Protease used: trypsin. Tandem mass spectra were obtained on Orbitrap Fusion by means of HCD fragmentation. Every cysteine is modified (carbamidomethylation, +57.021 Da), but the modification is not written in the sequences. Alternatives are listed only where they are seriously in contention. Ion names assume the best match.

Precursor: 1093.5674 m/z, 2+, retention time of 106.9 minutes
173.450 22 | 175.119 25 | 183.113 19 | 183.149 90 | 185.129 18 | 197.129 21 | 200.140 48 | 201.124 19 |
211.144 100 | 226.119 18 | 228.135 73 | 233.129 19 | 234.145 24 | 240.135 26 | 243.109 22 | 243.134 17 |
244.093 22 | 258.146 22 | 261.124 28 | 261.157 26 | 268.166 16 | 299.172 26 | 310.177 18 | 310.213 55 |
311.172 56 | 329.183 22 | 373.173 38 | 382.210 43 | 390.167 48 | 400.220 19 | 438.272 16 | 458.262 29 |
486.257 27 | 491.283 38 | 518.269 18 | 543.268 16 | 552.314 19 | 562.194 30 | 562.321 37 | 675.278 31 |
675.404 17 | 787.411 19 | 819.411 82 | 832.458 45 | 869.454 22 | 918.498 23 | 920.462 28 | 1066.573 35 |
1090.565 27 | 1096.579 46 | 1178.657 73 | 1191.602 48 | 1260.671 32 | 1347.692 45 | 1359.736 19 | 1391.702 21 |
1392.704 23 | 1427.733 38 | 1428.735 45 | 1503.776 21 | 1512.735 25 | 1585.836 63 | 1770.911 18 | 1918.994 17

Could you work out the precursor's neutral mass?
Multiplying (m/z − 1.00728) by 2 gives a neutral mass of 2185.120 Da.

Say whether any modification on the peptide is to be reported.
No, none.

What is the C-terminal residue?
It is lysine (K).

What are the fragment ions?
211.14 is b2, 183.15 is a2, 310.21 is b3, 1191.60 is y11, 1347.69 is y13, 491.28 is y5, 562.32 is y6, 240.14 is GTV-18 internal, 234.15 is y2, 918.50 is y9, 258.15 is GTV internal, 329.18 is AGTV internal, 243.11 is QGG internal, 1503.78 is y15, 552.31 is b6, 675.40 is y7, 438.27 is b4

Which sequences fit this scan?
  PIVQGGMGVGVSWDQLAGTVSK: 0.99

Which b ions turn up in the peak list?
b2, b3, b4 and b6.

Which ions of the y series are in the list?
y2, y5, y6, y7, y9, y11, y13 and y15.

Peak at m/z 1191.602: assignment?
The peak at m/z 1191.602 comes from y11, that is, the last 11 residues (SWDQLAGTVSK), charge 1+.